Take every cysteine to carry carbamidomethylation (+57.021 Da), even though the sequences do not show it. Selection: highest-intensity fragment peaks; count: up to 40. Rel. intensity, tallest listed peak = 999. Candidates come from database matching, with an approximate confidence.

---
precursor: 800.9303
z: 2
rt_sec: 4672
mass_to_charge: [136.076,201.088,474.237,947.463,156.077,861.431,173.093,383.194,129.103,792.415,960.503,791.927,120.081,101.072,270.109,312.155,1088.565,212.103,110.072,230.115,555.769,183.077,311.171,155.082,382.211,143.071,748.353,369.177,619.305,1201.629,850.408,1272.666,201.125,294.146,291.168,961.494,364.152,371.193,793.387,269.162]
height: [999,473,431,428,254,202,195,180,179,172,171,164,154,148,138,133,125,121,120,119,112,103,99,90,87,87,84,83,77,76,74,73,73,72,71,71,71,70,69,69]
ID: QTVALQVLEEAQGSK, high
Precursor error: -0.5 ppm
Matched intensity: 35%
Bonds covered: 9 of 14
Neutral mass: 1599.846 Da
Order not shown by the fragments: Q1-T2, E10-Q12, G13-K15
Annotated peaks:
mz,ion
101.072,a1
129.103,y1-H2O
212.103,b2-H2O
230.115,b2
291.168,y3
311.171,b3-H2O
312.155,b3-NH3
382.211,b4-H2O
383.194,b4-NH3
619.305,y6
748.353,y7
791.927,precursor-H2O++
792.415,precursor-NH3++
861.431,y8
960.503,y9
1088.565,y10
1201.629,y11
1272.666,y12

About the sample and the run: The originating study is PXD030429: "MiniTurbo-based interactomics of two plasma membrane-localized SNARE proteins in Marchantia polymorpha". Derived from Marchantia polymorpha. Streptavidin or Myc-Trap pulldown, on-bead trypsin digestion, stage-tip desalting; nanoLC C18 (EASY-nLC) coupled to Q Exactive (Plus), DDA Top10/Top15 HCD. The protein sample was treated with trypsin for digestion. MS instrument: Q Exactive | fragmentation: HCD.